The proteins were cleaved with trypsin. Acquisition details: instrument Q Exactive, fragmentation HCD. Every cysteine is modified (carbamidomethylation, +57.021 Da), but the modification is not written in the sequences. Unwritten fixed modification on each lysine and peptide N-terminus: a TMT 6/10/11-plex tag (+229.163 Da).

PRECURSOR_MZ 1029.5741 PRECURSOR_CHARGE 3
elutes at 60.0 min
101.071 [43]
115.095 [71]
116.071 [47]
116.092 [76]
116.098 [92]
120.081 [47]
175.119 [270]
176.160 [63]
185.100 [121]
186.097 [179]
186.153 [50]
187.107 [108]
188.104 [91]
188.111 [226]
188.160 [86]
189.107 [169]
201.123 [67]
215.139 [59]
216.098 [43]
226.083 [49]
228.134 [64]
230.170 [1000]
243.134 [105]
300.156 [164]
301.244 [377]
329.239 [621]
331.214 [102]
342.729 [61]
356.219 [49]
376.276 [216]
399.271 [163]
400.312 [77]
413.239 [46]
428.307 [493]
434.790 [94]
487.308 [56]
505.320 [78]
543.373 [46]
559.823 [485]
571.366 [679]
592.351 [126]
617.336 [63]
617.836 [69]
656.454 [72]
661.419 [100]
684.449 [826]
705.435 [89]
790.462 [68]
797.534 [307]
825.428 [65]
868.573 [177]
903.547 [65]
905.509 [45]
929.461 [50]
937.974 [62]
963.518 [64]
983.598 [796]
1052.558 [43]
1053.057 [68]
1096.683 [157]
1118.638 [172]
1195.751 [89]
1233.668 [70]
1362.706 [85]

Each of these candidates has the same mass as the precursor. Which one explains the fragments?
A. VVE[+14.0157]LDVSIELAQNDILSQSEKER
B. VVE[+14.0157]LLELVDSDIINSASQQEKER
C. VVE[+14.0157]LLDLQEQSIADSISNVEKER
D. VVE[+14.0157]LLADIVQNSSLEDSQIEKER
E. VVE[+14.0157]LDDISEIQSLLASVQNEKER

D: VVE[+14.0157]LLADIVQNSSLEDSQIEKER. Matched fragment ions of the b and y series: 8 for A, 9 for B, 9 for C, 21 for D and 8 for E.

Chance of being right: 90%
Interpreted peaks: 101.071 is Q immonium | 175.119 is y1 | 188.104 is SQ-28 internal | 201.123 is SL internal | 215.139 is VE[+14.0157]-28 internal | 216.098 is SQ internal | 228.134 is VQ internal | 230.170 is tag ion | 243.134 is VE[+14.0157] internal | 300.156 is LAD internal | 301.244 is a1 | 329.239 is b1 | 331.214 is y3(2+) | 356.219 is VE[+14.0157]L internal | 400.312 is a2 | 413.239 is LLAD internal | 428.307 is b2 | 487.308 is EK internal | 543.373 is a3 | 559.823 is y7(2+) | 571.366 is b3 | 617.336 is y8(2+) | 617.836 is y8(2+) isotope | 656.454 is a4 | 661.419 is y3 | 684.449 is b4 | 790.462 is y4 | 797.534 is b5 | 825.428 is y12(2+) | 868.573 is b6 | 903.547 is y5 | 937.974 is y14-17(2+) | 983.598 is b7 | 1052.558 is y16(2+) | 1053.057 is y16(2+) isotope | 1096.683 is b8 | 1118.638 is y7 | 1195.751 is b9 | 1233.668 is y8 | 1362.706 is y9